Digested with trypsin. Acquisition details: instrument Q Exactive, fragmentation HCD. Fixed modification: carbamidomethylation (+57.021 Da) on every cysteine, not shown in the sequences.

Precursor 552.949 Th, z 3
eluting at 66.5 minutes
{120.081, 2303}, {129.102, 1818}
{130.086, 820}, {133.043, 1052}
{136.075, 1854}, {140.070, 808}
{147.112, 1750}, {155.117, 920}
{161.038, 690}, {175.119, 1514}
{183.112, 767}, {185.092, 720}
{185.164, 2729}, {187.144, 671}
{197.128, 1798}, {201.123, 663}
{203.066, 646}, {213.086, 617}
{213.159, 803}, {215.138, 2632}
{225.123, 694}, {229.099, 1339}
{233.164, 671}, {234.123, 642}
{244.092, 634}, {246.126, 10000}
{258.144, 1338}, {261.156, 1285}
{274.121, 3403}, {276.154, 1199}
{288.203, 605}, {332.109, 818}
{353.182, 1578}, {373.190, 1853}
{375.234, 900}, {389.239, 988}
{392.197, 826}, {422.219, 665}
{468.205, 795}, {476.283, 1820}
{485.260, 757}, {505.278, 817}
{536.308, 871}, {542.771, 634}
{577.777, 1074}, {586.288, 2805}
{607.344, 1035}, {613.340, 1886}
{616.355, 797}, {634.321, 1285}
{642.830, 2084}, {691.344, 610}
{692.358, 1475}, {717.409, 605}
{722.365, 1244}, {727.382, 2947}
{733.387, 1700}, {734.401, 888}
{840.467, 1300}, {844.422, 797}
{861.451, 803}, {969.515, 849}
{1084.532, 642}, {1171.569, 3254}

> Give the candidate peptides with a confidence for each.
CLVISDELNHTSIR
Certainty: confident, 99%
Competing matches: none found

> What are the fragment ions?
a1 = 133.04, y1 = 175.12, internal IS-H2O = 183.11, internal LV-CO = 185.16, internal IS = 201.12, internal SD = 203.07, internal LV = 213.16, a2 = 246.13, b2 = 274.12, y2 = 288.20, internal SDE = 332.11, b3 = 373.19, y3 = 375.23, y4 = 476.28, y8 2+ = 485.26, y9 2+ = 542.77, y10-NH3 2+ = 577.78, y10 2+ = 586.29, y5 = 613.34, y11-NH3 2+ = 634.32, y11 2+ = 642.83, y12 2+ = 692.36, y6 = 727.38, y7 = 840.47, y8 = 969.52, y9 = 1084.53, y10 = 1171.57

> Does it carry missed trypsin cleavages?
Missed sites: 0.